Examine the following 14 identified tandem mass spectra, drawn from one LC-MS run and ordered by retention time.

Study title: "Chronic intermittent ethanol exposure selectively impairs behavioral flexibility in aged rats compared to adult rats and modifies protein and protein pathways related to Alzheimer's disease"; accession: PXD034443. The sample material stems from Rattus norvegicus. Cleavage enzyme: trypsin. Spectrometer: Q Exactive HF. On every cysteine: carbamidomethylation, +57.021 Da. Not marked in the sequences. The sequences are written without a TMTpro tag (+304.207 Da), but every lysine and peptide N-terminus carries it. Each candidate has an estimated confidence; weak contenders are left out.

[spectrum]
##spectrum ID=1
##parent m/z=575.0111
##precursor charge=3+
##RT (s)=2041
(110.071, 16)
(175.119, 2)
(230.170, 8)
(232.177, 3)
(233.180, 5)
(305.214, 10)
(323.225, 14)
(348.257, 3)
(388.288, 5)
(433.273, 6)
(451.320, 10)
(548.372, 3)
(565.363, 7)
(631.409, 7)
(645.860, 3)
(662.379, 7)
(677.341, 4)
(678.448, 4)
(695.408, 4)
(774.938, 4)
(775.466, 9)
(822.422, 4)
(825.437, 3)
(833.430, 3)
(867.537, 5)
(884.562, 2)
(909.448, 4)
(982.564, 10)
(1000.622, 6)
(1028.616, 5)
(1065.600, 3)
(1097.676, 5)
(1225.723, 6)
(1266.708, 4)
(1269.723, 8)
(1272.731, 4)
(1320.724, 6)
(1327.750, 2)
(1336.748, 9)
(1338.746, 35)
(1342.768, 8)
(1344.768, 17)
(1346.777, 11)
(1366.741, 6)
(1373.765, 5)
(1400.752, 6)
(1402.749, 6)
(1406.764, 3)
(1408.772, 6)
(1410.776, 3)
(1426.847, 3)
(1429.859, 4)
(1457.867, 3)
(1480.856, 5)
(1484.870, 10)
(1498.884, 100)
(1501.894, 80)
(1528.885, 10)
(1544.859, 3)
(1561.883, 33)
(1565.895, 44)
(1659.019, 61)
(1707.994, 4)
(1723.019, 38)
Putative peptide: QQTLPRPM(ox)K
Chance of being right: 0.90
PTMs: oxidation on M8; Calculated mass: 1722.0108 Da; Precursor error: +0.4 ppm; Protein: Protein bassoon (Bsn, O88778); Measured neutral mass: 1722.011 Da
Assigned peaks: y(1) 451.320, y(3) 695.408, b(1) 433.273, b(3) 662.379, b(4) 775.466, b(6) 1028.616, y(3)-64 631.409, y(5)-64 884.562, y(8)-18 1272.731, a(6) 1000.622, prec 1723.019, cleaved tag 305.214

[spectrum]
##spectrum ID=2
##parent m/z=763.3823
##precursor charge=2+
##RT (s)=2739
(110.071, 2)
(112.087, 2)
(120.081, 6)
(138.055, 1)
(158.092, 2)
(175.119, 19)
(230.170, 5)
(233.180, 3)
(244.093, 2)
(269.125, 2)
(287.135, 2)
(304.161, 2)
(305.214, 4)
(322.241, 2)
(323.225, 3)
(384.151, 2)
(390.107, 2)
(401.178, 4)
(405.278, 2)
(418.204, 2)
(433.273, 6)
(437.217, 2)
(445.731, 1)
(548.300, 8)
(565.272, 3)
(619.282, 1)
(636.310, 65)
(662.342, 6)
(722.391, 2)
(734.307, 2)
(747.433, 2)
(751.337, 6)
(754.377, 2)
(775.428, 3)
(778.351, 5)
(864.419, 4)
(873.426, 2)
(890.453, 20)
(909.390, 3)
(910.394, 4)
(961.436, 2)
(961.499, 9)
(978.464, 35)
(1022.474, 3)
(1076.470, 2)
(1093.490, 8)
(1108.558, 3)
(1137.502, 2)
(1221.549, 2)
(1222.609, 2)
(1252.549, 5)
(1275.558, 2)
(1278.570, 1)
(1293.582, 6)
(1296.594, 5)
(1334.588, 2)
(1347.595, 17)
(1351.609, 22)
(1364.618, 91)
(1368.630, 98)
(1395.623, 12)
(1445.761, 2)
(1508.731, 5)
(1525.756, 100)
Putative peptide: QDNLDAFNER
Chance of being right: 0.99
PTMs: only the fixed ones; Calculated mass: 1524.7493 Da; Precursor error: +0.5 ppm; Protein: Striatin-interacting protein 1 (Strip1, G3V8E2); Measured neutral mass: 1524.750 Da
Assigned peaks: y(1) 175.119, y(2) 304.161, y(3) 418.204, y(4) 565.272, y(5) 636.310, y(6) 751.337, y(7) 864.419, y(8) 978.464, y(9) 1093.490, b(1) 433.273, b(2) 548.300, b(3) 662.342, b(4) 775.428, b(5) 890.453, b(6) 961.499, b(7) 1108.558, b(8) 1222.609, y(1)-17 158.092, y(2)-17 287.135, y(3)-17 401.178, y(5)-17 619.282, y(6)-17 734.307, y(8)-17 961.436, y(9)-17 1076.470, b(5)-17 873.426, a(1) 405.278, a(4) 747.433, prec-18^2 754.377, prec 1525.756, immonium R-17 112.087, immonium F 120.081, cleaved tag 305.214

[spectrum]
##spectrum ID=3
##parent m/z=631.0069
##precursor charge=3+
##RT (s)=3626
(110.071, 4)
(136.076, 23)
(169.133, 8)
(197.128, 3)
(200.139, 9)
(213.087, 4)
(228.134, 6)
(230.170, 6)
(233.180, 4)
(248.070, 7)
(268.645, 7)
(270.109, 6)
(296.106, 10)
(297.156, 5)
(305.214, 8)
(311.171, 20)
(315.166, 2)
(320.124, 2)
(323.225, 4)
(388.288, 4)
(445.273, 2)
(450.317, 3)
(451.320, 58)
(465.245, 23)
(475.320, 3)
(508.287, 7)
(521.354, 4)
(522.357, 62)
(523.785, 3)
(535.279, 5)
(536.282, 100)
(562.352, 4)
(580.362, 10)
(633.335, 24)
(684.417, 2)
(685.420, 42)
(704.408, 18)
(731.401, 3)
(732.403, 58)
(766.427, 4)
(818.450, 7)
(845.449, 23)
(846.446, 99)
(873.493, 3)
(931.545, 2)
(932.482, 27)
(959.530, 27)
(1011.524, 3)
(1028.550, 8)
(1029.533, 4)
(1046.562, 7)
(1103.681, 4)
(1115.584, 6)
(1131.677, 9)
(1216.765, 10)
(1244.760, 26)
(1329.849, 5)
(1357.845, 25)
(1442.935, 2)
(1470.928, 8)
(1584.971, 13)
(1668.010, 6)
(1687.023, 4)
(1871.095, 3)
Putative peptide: CAPVNISCYAK
Chance of being right: 0.99
PTMs: only the fixed ones; Calculated mass: 1889.9989 Da; Precursor error: -0.0 ppm; Protein: Choline transporter-like protein 1 (Slc44a1, Q8VII6); Measured neutral mass: 1889.999 Da
Assigned peaks: y(1) 451.320, y(2) 522.357, y(3) 685.420, y(4) 845.449, y(5) 932.482, b(1) 465.245, b(2) 536.282, b(3) 633.335, b(4) 732.403, b(5) 846.446, b(6) 959.530, b(7) 1046.562, b(7)-18 1028.550, b(7)-17 1029.533, a(2) 508.287, a(4) 704.408, a(5) 818.450, internal-PV-28 169.133, internal-PV 197.128, internal-NI-28 200.139, internal-NI 228.134, internal-SC 248.070, internal-NIS-18 297.156, internal-PVN 311.171, internal-NIS 315.166, immonium Y 136.076, cleaved tag 305.214

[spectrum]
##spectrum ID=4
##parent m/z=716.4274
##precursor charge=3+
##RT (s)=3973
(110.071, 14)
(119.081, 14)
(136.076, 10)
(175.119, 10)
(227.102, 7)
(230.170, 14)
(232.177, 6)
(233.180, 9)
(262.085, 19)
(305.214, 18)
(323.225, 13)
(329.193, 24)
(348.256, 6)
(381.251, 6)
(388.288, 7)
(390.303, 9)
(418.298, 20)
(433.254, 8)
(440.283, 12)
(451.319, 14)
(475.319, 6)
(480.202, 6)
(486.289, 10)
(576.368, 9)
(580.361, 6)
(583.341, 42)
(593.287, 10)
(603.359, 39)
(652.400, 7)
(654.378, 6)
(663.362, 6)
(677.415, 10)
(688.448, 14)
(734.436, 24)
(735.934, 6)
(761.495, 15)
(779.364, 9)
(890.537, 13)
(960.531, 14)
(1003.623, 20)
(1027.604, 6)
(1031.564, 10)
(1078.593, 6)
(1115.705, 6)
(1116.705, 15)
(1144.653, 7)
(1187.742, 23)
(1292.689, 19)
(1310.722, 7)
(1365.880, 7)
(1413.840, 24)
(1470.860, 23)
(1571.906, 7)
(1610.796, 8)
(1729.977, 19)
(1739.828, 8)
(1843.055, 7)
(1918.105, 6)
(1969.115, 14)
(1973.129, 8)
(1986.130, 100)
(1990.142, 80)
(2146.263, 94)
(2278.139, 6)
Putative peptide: LGTTGPEALLEKPGR
Chance of being right: 0.99
PTMs: only the fixed ones; Calculated mass: 2146.2607 Da; Precursor error: -0.2 ppm; Protein: Uncharacterized protein C6orf47 homolog (G4, Q6MG51); Measured neutral mass: 2146.260 Da
Assigned peaks: y(1) 175.119, y(3) 329.193, y(4) 761.495, y(4)^2 381.251, y(5) 890.537, y(6) 1003.623, y(7) 1116.705, y(8) 1187.742, y(10) 1413.840, y(11) 1470.860, y(11)^2 735.934, y(12) 1571.906, y(14) 1729.977, b(1) 418.298, b(2) 475.319, b(3) 576.368, b(4) 677.415, b(5) 734.436, b(7) 960.531, b(8) 1031.564, b(9) 1144.653, a(1) 390.303, cleaved tag 305.214

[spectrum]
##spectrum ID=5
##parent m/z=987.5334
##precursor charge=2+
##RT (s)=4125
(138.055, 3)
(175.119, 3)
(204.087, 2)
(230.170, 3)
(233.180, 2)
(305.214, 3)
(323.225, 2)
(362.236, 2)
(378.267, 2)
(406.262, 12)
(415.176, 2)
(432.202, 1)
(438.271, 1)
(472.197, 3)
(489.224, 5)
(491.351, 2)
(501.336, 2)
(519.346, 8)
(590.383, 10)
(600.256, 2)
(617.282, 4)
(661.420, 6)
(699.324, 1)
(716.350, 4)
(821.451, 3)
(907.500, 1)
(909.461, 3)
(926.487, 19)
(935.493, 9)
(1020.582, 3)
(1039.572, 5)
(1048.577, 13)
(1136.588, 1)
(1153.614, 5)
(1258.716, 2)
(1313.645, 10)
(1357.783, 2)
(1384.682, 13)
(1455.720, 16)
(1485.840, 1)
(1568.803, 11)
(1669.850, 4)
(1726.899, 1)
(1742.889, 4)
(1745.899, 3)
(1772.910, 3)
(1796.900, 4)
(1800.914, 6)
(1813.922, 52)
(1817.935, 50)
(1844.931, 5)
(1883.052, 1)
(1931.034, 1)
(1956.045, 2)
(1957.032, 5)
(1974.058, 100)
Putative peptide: TIAACNLPIVQGPCR
Chance of being right: 0.99
PTMs: only the fixed ones; Calculated mass: 1973.0511 Da; Precursor error: +0.6 ppm; Protein: Protein AMBP (Ambp, Q64240); Measured neutral mass: 1973.052 Da
Assigned peaks: y(1) 175.119, y(3) 432.202, y(4) 489.224, y(5) 617.282, y(6) 716.350, y(8) 926.487, y(9) 1039.572, y(10) 1153.614, y(11) 1313.645, y(12) 1384.682, y(13) 1455.720, y(14) 1568.803, b(1) 406.262, b(2) 519.346, b(3) 590.383, b(4) 661.420, b(5) 821.451, b(6) 935.493, b(7) 1048.577, b(9) 1258.716, b(10) 1357.783, b(11) 1485.840, y(3)-17 415.176, y(4)-17 472.197, y(5)-17 600.256, y(6)-17 699.324, y(8)-17 909.461, y(10)-17 1136.588, b(2)-18 501.336, a(1) 378.267, a(2) 491.351, a(6) 907.500, a(7) 1020.582, prec 1974.058, internal-NLPI 438.271, cleaved tag 305.214

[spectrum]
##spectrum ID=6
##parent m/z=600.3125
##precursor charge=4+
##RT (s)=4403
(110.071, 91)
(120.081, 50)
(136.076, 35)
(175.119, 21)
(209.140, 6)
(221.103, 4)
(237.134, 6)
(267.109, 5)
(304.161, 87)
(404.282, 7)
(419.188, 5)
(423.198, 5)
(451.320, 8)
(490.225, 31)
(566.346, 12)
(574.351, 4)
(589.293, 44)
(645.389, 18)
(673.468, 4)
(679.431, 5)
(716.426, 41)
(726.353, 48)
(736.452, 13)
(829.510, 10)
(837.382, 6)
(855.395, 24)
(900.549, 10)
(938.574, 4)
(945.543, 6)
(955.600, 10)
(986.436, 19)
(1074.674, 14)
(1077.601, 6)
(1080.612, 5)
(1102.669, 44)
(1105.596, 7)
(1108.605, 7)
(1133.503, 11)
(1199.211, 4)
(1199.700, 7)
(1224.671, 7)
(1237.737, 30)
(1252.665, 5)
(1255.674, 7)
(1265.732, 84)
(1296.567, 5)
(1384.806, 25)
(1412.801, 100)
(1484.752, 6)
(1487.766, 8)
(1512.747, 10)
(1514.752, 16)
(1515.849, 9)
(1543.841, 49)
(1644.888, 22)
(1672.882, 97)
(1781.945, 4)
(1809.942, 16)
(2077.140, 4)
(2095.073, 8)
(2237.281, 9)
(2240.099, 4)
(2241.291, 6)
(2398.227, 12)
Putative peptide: VLRPGGAFYFMEHVADER
Chance of being right: 0.99
PTMs: only the fixed ones; Calculated mass: 2397.2224 Da; Precursor error: -0.6 ppm; Protein: Methyltransferase like 7A, isoform CRA_a (Mettl7a, A6KCI6); Measured neutral mass: 2397.221 Da
Assigned peaks: y(1) 175.119, y(2) 304.161, y(3) 419.188, y(4) 490.225, y(5) 589.293, y(6) 726.353, y(7) 855.395, y(8) 986.436, y(9) 1133.503, y(10) 1296.567, b(1) 404.282, b(3) 673.468, b(7) 955.600, b(8) 1102.669, b(9) 1265.732, b(10) 1412.801, b(11) 1543.841, b(12) 1672.882, b(13) 1809.942, b(16) 2095.073, y(7)-18 837.382, b(7)-17 938.574, a(8) 1074.674, a(9) 1237.737, a(10) 1384.806, a(11) 1515.849, a(12) 1644.888, a(13) 1781.945, prec 2398.227, internal-HV-28 209.140, internal-HV 237.134, internal-EH 267.109, internal-HVAD 423.198, immonium H 110.071, immonium F 120.081, immonium Y 136.076

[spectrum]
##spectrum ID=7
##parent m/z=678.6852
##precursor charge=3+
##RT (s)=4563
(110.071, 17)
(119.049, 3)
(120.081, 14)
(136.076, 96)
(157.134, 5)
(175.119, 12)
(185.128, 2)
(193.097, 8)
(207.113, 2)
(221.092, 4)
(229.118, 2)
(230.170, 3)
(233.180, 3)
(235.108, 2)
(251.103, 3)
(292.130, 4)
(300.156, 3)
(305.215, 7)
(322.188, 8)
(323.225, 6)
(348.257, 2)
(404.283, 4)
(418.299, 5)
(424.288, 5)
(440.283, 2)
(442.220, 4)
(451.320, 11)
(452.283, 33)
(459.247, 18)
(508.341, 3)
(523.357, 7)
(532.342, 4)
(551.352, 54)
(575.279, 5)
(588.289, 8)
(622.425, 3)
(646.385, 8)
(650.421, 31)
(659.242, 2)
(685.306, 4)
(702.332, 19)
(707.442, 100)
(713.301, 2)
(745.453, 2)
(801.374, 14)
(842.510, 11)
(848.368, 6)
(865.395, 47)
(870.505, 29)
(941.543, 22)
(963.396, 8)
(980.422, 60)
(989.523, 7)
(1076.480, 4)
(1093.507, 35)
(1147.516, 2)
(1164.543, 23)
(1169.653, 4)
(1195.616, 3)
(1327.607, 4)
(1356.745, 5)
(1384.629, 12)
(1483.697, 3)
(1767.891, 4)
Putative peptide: FVVGYALDYNEHFR
Chance of being right: 0.99
PTMs: only the fixed ones; Calculated mass: 2033.0332 Da; Precursor error: +0.3 ppm; Measured neutral mass: 2033.034 Da
Assigned peaks: y(1) 175.119, y(2) 322.188, y(3) 459.247, y(4) 588.289, y(5) 702.332, y(6) 865.395, y(7) 980.422, y(8) 1093.507, y(9) 1164.543, y(10) 1327.607, y(11) 1384.629, y(12) 1483.697, b(1) 452.283, b(2) 551.352, b(3) 650.421, b(4) 707.442, b(5) 870.505, b(6) 941.543, b(8) 1169.653, y(3)-17 442.220, y(5)-17 685.306, y(6)-17 848.368, y(7)-17 963.396, y(8)-17 1076.480, y(9)-17 1147.516, a(1) 424.288, a(2) 523.357, a(3) 622.425, a(5) 842.510, internal-AL-28 157.134, internal-AL 185.128, internal-GY-28 193.097, internal-YA-28 207.113, internal-GY 221.092, internal-LD 229.118, internal-YA 235.108, internal-GYA 292.130, internal-ALD 300.156, immonium H 110.071, immonium F 120.081, immonium Y 136.076, cleaved tag 305.215

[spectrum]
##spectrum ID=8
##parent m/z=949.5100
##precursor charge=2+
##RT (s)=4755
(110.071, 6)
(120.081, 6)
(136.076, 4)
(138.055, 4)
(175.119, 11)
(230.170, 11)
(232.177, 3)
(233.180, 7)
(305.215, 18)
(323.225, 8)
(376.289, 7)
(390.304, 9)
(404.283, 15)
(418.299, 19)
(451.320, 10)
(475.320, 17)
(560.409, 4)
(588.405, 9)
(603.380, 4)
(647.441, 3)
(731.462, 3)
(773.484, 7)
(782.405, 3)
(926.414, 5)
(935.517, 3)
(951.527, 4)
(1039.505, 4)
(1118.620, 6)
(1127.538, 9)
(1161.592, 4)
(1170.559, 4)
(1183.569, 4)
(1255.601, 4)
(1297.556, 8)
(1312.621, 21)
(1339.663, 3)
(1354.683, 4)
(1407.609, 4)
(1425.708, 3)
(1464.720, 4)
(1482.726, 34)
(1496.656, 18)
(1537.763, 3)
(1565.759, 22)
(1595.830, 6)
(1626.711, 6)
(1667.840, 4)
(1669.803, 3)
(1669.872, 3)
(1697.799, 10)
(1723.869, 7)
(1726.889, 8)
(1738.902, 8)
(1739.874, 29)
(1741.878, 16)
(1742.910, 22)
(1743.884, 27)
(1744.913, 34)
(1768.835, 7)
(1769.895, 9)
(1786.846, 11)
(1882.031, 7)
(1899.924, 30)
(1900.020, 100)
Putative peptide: LGIGQSQEMNTLFR
Chance of being right: 0.90
PTMs: only the fixed ones; Calculated mass: 1897.0052 Da; Precursor error: +0.1 ppm; Measured neutral mass: 1897.005 Da
Assigned peaks: y(1) 175.119, b(1) 418.299, b(2) 475.320, b(3) 588.405, b(5) 773.484, a(1) 390.304, a(3) 560.409, immonium F 120.081, cleaved tag 305.215

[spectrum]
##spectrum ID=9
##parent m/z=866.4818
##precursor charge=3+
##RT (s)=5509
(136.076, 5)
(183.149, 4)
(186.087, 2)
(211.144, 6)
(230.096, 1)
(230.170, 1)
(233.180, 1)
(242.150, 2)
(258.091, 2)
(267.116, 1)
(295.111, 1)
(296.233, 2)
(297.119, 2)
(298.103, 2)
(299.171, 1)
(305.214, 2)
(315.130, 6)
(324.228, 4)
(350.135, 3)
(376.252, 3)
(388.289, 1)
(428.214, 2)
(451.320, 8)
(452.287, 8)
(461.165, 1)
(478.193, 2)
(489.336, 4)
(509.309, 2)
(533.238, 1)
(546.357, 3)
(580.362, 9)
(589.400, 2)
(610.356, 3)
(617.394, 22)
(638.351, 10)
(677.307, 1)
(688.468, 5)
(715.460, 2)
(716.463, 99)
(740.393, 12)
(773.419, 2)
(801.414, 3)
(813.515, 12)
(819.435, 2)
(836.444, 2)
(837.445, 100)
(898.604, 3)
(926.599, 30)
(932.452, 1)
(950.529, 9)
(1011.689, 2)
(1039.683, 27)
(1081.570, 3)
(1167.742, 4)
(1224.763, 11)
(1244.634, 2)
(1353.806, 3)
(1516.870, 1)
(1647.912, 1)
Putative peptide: AIGAVPLIQGEYMIPCEK
Chance of being right: 0.99
PTMs: only the fixed ones; Calculated mass: 2596.4254 Da; Precursor error: -0.7 ppm; Protein: Cathepsin D (Ctsd, P24268); Measured neutral mass: 2596.424 Da
Assigned peaks: y(1) 451.320, y(2) 580.362, y(3) 740.393, y(4) 837.445, y(5) 950.529, y(6) 1081.570, y(7) 1244.634, b(1) 376.252, b(2) 489.336, b(3) 546.357, b(4) 617.394, b(5) 716.463, b(6) 813.515, b(7) 926.599, b(8) 1039.683, b(9) 1167.742, b(10) 1224.763, b(11) 1353.806, b(12) 1516.870, b(13) 1647.912, y(4)-18 819.435, a(4) 589.400, a(5) 688.468, a(7) 898.604, a(8) 1011.689, internal-PL-28 183.149, internal-QG 186.087, internal-PL 211.144, internal-PC-28 230.096, internal-IQ 242.150, internal-PC 258.091, internal-YM-28 267.116, internal-YM 295.111, internal-QGE-18 297.119, internal-IQG 299.171, internal-QGE 315.130, internal-PLI 324.228, internal-GEY 350.135, internal-IQGE 428.214, internal-PLIQ 452.287, internal-QGEY 478.193, internal-PLIQG 509.309, internal-PLIQGE 638.351, immonium Y 136.076, cleaved tag 305.214

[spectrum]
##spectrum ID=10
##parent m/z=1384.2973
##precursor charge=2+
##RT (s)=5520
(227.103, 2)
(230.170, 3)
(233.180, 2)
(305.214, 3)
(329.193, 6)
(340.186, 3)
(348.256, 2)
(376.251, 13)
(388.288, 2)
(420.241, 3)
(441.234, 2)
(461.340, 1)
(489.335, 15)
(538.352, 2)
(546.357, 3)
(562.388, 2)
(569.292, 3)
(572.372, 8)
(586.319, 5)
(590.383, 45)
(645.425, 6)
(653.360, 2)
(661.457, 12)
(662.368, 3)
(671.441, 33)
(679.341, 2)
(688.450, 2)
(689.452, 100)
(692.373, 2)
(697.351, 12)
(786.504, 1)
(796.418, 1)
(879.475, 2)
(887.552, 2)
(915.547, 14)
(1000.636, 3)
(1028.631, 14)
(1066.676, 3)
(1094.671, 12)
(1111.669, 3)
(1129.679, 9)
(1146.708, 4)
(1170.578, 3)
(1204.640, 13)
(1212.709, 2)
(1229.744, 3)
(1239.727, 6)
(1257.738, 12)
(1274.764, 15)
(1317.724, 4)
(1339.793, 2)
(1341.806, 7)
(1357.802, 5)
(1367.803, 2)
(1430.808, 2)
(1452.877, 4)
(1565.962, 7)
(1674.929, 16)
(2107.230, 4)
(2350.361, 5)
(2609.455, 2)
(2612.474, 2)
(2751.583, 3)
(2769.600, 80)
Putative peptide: DLEKPFLLPVESVYSIPGR
Chance of being right: 0.90
PTMs: only the fixed ones; Calculated mass: 2766.5817 Da; Precursor error: -0.6 ppm; Measured neutral mass: 2766.580 Da
Assigned peaks: y(3) 329.193, y(6) 692.373, b(1) 420.241, b(3) 662.368, b(4) 1094.671, a(4) 1066.676, cleaved tag 305.214

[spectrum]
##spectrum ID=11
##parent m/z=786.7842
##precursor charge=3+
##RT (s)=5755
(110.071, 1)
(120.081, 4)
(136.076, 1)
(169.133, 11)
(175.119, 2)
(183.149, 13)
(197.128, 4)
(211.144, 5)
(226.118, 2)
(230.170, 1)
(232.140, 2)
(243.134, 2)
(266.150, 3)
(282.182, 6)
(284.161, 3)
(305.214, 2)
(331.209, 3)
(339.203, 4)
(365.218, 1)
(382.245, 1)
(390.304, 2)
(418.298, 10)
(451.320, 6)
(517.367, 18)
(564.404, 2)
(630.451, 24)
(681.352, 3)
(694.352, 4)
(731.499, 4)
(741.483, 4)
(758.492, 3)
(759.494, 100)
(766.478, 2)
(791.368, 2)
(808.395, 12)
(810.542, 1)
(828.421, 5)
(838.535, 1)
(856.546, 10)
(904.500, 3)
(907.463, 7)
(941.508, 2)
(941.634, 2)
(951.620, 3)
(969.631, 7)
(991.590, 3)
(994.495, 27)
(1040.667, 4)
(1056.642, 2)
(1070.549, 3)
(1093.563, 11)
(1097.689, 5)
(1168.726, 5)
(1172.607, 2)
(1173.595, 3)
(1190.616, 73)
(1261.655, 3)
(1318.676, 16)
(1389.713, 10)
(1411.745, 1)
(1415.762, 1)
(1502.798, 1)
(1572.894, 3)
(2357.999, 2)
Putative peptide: LVLEPIAGAPVSVNFSEVGR
Chance of being right: 0.99
PTMs: only the fixed ones; Calculated mass: 2357.3279 Da; Precursor error: +1.2 ppm; Measured neutral mass: 2357.331 Da
Assigned peaks: y(1) 175.119, y(2) 232.140, y(3) 331.209, y(6) 694.352, y(7) 808.395, y(8) 907.463, y(9) 994.495, y(10) 1093.563, y(11) 1190.616, y(12) 1261.655, y(13) 1318.676, y(14) 1389.713, y(15) 1502.798, b(1) 418.298, b(2) 517.367, b(3) 630.451, b(4) 759.494, b(5) 856.546, b(6) 969.631, b(7) 1040.667, b(8) 1097.689, b(9) 1168.726, y(7)-17 791.368, y(11)-18 1172.607, y(11)-17 1173.595, b(4)-18 741.483, b(5)-18 838.535, b(6)-18 951.620, a(1) 390.304, a(4) 731.499, a(6) 941.634, internal-PV-28 169.133, internal-PI-28 183.149, internal-PV 197.128, internal-PI 211.144, internal-GAP 226.118, internal-LE 243.134, internal-PVS-18 266.150, internal-PIA 282.182, internal-PVS 284.161, internal-PIAG 339.203, immonium F 120.081, cleaved tag 305.214

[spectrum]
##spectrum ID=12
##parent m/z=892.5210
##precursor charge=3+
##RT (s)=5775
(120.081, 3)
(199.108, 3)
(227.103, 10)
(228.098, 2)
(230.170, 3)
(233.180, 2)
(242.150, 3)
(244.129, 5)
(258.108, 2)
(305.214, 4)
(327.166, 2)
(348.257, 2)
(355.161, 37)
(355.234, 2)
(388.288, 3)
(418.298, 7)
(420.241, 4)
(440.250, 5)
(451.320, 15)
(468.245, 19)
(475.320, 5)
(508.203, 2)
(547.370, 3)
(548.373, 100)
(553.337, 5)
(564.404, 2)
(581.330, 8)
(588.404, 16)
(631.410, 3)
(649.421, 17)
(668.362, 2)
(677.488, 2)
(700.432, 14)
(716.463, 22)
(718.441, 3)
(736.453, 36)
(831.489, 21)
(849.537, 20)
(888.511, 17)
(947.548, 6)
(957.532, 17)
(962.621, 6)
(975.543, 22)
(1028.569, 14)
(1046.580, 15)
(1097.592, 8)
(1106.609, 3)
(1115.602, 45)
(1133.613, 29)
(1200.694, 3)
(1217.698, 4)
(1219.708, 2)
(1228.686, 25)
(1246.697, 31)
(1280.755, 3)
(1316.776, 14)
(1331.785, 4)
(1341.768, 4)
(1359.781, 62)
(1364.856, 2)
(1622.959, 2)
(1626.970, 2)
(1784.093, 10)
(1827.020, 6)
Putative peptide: LGLQDGSASLLPEQLLSTPK
Chance of being right: 0.99
PTMs: only the fixed ones; Calculated mass: 2674.5402 Da; Precursor error: +0.4 ppm; Protein: RAB6-interacting golgin (Gorab, B1H222); Measured neutral mass: 2674.541 Da
Assigned peaks: y(1) 451.320, y(2) 548.373, y(3) 649.421, y(4) 736.453, y(5) 849.537, y(6) 962.621, y(9) 1316.776, b(1) 418.298, b(2) 475.320, b(3) 588.404, b(4) 716.463, b(5) 831.489, b(6) 888.511, b(7) 975.543, b(8) 1046.580, b(9) 1133.613, b(10) 1246.697, b(11) 1359.781, b(15) 1827.020, y(3)-18 631.410, y(4)-18 718.441, b(7)-18 957.532, b(8)-18 1028.569, b(9)-18 1115.602, b(10)-18 1228.686, b(11)-18 1341.768, a(7) 947.548, a(11) 1331.785, internal-TP 199.108, internal-PE 227.103, internal-LQ 242.150, internal-EQ 258.108, internal-PEQ 355.161, internal-QLL 355.234, internal-LPEQ 468.245, internal-PEQLL 581.330, internal-PEQLLS 668.362, cleaved tag 305.214

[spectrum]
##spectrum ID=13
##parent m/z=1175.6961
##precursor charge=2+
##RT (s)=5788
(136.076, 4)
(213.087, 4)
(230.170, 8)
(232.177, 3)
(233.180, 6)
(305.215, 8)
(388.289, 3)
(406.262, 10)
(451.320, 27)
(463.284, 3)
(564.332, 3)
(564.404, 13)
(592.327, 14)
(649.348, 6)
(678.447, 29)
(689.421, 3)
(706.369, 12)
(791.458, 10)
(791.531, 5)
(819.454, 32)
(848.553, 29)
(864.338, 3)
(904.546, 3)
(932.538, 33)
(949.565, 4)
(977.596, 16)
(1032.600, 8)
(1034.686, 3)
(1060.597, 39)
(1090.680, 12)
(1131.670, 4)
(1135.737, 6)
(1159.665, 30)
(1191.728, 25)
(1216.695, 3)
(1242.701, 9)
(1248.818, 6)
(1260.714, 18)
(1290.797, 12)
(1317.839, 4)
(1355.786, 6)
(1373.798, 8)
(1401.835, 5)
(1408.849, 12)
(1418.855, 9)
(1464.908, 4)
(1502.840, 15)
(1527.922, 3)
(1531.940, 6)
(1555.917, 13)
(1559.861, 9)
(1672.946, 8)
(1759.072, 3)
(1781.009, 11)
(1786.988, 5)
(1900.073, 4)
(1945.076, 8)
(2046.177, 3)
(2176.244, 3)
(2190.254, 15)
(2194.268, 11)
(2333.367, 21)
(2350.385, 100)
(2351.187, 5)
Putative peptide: TGEGGLLQVTLEGINLK
Chance of being right: 0.99
PTMs: only the fixed ones; Calculated mass: 2349.3765 Da; Precursor error: +0.5 ppm; Protein: MAP kinase-activating death domain protein (Madd, O08873); Measured neutral mass: 2349.378 Da
Assigned peaks: y(1) 451.320, y(2) 564.404, y(3) 678.447, y(4) 791.531, y(5) 848.553, y(6) 977.596, y(7) 1090.680, y(8) 1191.728, y(9) 1290.797, y(10) 1418.855, y(11) 1531.940, y(14) 1759.072, b(1) 406.262, b(2) 463.284, b(3) 592.327, b(4) 649.348, b(5) 706.369, b(6) 819.454, b(7) 932.538, b(8) 1060.597, b(9) 1159.665, b(10) 1260.714, b(11) 1373.798, b(12) 1502.840, b(13) 1559.861, b(14) 1672.946, b(15) 1786.988, b(16) 1900.073, y(10)-17 1401.835, b(10)-18 1242.701, b(11)-18 1355.786, a(3) 564.332, a(6) 791.458, a(7) 904.546, a(8) 1032.600, a(9) 1131.670, prec 2350.385, cleaved tag 305.215

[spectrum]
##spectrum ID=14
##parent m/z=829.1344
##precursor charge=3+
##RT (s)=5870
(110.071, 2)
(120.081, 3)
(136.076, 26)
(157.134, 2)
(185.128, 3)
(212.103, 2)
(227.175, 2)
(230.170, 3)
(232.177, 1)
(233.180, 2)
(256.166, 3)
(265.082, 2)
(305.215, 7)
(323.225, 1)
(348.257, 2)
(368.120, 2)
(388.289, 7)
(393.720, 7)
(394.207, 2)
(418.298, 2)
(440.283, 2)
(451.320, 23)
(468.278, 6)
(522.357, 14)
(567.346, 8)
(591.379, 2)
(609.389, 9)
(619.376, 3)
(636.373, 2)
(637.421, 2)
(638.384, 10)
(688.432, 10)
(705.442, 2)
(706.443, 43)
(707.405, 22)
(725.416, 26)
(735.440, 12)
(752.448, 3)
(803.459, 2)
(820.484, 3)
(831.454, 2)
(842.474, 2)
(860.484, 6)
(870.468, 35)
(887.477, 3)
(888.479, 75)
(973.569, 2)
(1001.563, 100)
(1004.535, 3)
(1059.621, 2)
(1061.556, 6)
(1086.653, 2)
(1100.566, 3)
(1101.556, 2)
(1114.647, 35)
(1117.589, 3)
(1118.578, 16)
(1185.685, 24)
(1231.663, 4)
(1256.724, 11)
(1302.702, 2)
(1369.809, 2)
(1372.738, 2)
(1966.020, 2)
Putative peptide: LM(ox)AVPNLSMLETIDSVK
Chance of being right: 0.90
PTMs: oxidation on M2; Calculated mass: 2484.3829 Da; Precursor error: -0.6 ppm; Protein: Pyridoxal phosphate homeostasis protein (Plpbp, A0ABK0LN13); Measured neutral mass: 2484.381 Da
Assigned peaks: y(1) 451.320, y(3) 637.421, y(4) 752.448, b(1) 418.298, b(3) 636.373, b(4) 735.440, b(7) 1059.621, cleaved tag 305.215